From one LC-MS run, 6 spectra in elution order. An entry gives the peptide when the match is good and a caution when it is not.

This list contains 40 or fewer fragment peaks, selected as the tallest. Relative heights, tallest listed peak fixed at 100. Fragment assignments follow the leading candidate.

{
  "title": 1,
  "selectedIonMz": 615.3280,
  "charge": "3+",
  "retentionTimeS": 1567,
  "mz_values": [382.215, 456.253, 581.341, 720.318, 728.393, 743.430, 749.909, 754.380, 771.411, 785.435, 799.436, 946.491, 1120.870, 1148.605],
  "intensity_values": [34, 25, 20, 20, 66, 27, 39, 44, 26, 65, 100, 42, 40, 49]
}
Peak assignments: 728.393 [b7]; 799.436 [b8 +A]; 946.491 [b9 +F]; 749.909 [b15^2]; 785.435 [b16^2 +A]
Likeliest peptide: ASIDK(+57.02)GVAFANKPAAAAAN
Chance of being right: 35%
Measured neutral mass: 1842.962 Da

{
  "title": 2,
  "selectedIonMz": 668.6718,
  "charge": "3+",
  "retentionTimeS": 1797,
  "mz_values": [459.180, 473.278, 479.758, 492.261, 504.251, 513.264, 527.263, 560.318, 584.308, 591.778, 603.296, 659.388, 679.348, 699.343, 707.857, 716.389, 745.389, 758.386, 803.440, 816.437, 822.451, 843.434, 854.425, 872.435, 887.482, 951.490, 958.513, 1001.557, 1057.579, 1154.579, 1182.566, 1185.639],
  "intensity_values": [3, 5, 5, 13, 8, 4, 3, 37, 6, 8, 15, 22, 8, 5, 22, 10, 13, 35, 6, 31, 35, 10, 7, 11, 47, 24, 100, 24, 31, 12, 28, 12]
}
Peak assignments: 473.278 [y4]; 560.318 [y5 +S]; 659.388 [y6 +V]; 822.451 [y7 +Y]; 951.490 [y8 +E]; 603.296 [b6]; 716.389 [b7 +L]; 527.263 [b10^2 +SSY]; 1182.566 [b11 +E]; 591.778 [b11^2]; 872.435 [b9-H2O]
Likeliest peptide: GTHHAVLSSYEYVSQGLR
Chance of being right: 90%
Molecular formula: C88H134N26O28
Mass error: +3.7 ppm
Explained intensity: 33%
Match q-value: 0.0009
Measured neutral mass: 2002.994 Da

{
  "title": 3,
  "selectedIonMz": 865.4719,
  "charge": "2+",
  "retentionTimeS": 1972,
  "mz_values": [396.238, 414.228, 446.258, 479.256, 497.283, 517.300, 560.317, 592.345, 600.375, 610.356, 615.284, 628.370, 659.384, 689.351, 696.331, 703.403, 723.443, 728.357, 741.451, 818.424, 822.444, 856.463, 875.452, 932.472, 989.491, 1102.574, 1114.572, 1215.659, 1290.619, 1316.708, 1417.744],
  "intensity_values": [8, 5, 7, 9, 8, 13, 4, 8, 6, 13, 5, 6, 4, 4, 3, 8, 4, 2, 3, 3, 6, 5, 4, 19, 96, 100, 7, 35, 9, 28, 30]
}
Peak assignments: 446.258 [y4]; 517.300 [y5 +A]; 703.403 [y7 +SV]; 818.424 [y8 +D]; 875.452 [y9 +G]; 932.472 [y10 +G]; 989.491 [y11 +G]; 1102.574 [y12 +I]; 1215.659 [y13 +I]; 1316.708 [y14 +T]; 1417.744 [y15 +T]; 414.228 [b4]; 628.370 [b6 +TI]; 741.451 [b7 +I]; 1114.572 [b12]; 610.356 [b6-H2O]; 723.443 [b7-H2O]; 600.375 [a6]; 856.463 [p-H2O^2]
Likeliest peptide: K(+27.99)GVTTIIGGGDSVAAVEK
Chance of being right: 55%
Competing matches: (+27.99)-KGVTTIIGGGDSVAAVEK 35%
Measured neutral mass: 1728.929 Da

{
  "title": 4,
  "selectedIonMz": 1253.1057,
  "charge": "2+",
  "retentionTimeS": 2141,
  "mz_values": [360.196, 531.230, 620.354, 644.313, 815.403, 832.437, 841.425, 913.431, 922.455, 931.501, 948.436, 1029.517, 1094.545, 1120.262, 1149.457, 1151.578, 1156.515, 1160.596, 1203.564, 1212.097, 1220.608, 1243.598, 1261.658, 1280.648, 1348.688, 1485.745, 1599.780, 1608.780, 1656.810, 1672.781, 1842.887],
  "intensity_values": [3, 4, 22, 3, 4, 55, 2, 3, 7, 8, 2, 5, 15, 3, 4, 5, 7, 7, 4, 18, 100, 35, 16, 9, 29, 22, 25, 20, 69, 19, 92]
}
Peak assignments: 360.196 [y3 +NAR]; 620.354 [y5 +FL]; 832.437 [y7 +PD]; 931.501 [y8 +V]; 1160.596 [y10 +TQ]; 1261.658 [y11 +T]; 1348.688 [y12 +S]; 1485.745 [y13 +H]; 1599.780 [y14 +N]; 1656.810 [y15 +G]; 1842.887 [y16 +W]; 1156.515 [b10]; 1672.781 [b15]; 815.403 [y7-NH3]; 913.431 [y16-NH3^2]; 531.230 [b5-H2O]; 644.313 [b6-H2O]; 841.425 [b8-CH4SO]; 1608.780 [b15-CH4SO]; 1220.608 [p-CH4SO^2]; 1243.598 [p-H2O^2]
Likeliest peptide: VSNM(+15.99)TIWGNHSTTQVPDFLNAR at M+1
Chance of being right: 99%
Molecular formula: C108H166N32O35S
Explained intensity: 88%
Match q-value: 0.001
Measured neutral mass: 2504.197 Da (M+1 peak)

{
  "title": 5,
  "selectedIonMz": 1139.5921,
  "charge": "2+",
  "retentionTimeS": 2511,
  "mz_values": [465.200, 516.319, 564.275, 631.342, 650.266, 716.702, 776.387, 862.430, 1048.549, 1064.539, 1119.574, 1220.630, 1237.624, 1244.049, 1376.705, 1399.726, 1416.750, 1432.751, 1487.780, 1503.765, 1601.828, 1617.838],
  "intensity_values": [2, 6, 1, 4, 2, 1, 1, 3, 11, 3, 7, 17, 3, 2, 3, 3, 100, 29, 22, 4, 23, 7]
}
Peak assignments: none
Likeliest peptide: none found
Measured neutral mass: 2277.170 Da

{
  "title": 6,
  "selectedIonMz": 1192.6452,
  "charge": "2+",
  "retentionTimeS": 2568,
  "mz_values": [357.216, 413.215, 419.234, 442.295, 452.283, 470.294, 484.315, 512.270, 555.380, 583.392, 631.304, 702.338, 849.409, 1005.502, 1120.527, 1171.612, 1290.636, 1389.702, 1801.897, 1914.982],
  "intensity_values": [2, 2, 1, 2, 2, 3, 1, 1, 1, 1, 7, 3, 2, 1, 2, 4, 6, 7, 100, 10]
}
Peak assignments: 631.304 [y6]; 702.338 [y7 +A]; 849.409 [y8 +F]; 1005.502 [y9 +K(+27.99)]; 1120.527 [y10 +D]; 1290.636 [y12 +VA]; 1389.702 [y13 +V]; 1801.897 [y17]; 1914.982 [y18 +L]; 357.216 [b4]; 470.294 [b5 +L]; 452.283 [b5-H2O]; 512.270 [internal-PTDVV]
Likeliest peptide: GVSLLLPTDVVVADK(+27.99)FAPDANSK
Chance of being right: 40%
Measured neutral mass: 2383.276 Da

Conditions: Organism: Arabidopsis thaliana. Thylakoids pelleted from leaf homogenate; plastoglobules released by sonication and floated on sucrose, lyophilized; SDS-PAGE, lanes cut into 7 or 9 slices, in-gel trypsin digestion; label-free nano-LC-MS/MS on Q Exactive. Conditions of this sample: strain: Col-0; time: 2.5 weeks growth; medium: soil, 16 hour photoperiod. Cleavage enzyme: trypsin. For these measurements the instrument was Q Exactive.